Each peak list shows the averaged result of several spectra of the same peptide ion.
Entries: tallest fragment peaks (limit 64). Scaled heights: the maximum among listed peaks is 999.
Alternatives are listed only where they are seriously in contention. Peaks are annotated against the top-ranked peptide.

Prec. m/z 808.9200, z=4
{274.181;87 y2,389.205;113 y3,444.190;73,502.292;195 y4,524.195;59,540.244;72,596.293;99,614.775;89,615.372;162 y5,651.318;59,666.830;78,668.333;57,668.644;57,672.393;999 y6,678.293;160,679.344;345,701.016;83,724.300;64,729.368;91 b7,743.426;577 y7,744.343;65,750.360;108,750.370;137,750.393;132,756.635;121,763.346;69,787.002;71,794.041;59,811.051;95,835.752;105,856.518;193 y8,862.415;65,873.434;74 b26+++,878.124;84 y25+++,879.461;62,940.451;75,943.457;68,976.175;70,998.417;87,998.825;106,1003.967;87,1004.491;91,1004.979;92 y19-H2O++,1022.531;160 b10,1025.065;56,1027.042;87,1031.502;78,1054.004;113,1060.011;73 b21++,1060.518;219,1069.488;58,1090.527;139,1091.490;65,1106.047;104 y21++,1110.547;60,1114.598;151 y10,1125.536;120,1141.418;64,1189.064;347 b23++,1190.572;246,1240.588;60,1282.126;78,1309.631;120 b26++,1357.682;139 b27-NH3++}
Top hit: AAVEETKPPVPSGDEKGEPTVEELAGLLDVR
Confidence: 90%
PTMs: none
Share of listed intensity explained: 46%
Backbone bonds with an ion: 11 of 30

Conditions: Sampled organism(s): Zea mays. The fragments were produced by CID.